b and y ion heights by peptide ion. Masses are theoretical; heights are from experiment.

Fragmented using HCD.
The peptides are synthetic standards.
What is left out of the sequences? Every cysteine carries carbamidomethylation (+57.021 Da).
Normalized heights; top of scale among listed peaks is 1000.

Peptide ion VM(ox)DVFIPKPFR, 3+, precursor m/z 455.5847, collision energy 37
175.12;350 y1
210.12;40 y3++
247.11;190 b2
322.19;40 y2
322.70;90 y5++
362.14;100 b3
419.24;440 y3
547.34;80 y4
644.39;1000 y5
757.47;180 y6
904.54;240 y7
1003.61;40 y8

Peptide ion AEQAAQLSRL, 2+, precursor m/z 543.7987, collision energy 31
132.10;50 y1
201.09;310 b2
329.15;370 b3
375.24;270 y3
400.18;170 b4
471.22;100 b5
488.32;390 y4
616.38;560 y5
687.41;960 y6
758.45;1000 y7
886.51;650 y8

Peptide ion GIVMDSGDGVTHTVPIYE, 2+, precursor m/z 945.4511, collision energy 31
148.06;110 y1
171.11;290 b2
270.18;450 b3
311.12;1000 y2
401.22;30 b4
424.21;50 y3
516.25;40 b5
521.26;700 y4
585.27;20 b12++
603.28;50 b6
620.33;40 y5
775.33;20 b8
858.44;50 y7
931.42;30 b10
959.48;40 y8
1115.57;50 y10
1169.53;70 b12
1270.57;170 b13
1287.62;50 y12
1369.64;250 b14
1374.65;80 y13
1489.68;80 y14
1579.78;60 b16